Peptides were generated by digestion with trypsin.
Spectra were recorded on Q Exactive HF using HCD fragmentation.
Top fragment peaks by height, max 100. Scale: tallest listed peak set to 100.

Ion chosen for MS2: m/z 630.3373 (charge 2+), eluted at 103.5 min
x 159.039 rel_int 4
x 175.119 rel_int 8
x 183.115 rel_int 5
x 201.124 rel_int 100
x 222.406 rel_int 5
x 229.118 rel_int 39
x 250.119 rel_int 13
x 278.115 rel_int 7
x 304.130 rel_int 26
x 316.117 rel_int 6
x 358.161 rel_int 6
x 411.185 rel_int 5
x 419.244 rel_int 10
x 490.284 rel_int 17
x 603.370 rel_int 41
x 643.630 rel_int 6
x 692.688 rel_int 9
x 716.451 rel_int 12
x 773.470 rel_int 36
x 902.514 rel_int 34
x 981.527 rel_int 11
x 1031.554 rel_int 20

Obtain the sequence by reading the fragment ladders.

Converting the precursor at m/z 630.3373 (2+) to neutral mass gives 1258.660 Da.

Starting from water plus a proton (19.018), the y series reads from the C-terminus:
y1 175.119: +156.101 = R
y3 419.244: +244.125 = a gap that fits F + P, or L/I + M (order open)
y4 490.284: +71.040 = A
y5 603.370: +113.086 = L/I
y6 716.451: +113.081 = L/I
y7 773.470: +57.019 = G
y8 902.514: +129.044 = E
y9 1031.554: +129.040 = E
Subtracting the last y ion from MH+: 228.11 = a gap that fits D + L/I, or E + V (order open)

From the N-terminus, the b series, with one proton (1.007) as its origin:
b2 229.118: +228.111 = a gap that fits D + L/I, or E + V, or M + P (order open)
b3 358.161: +129.043 = E

Partial sequence: <gap 228.111>EEGLLA<gap 244.125>R. Mass does not tell L from I, so L stands for either.

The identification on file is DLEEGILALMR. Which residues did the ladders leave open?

228.111: DL, 228.111 by calculation
244.125: LM, 244.125 by calculation
Its calculated mass is 1258.659 Da, and the precursor gives 1258.660.

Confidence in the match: almost certain, 99%
Annotated peaks: 175.119: y1, 201.124: a2, 229.118: b2, 316.117: int EEG, 358.161: b3, 419.244: y3, 490.284: y4, 603.370: y5, 716.451: y6, 773.470: y7, 902.514: y8, 1031.554: y9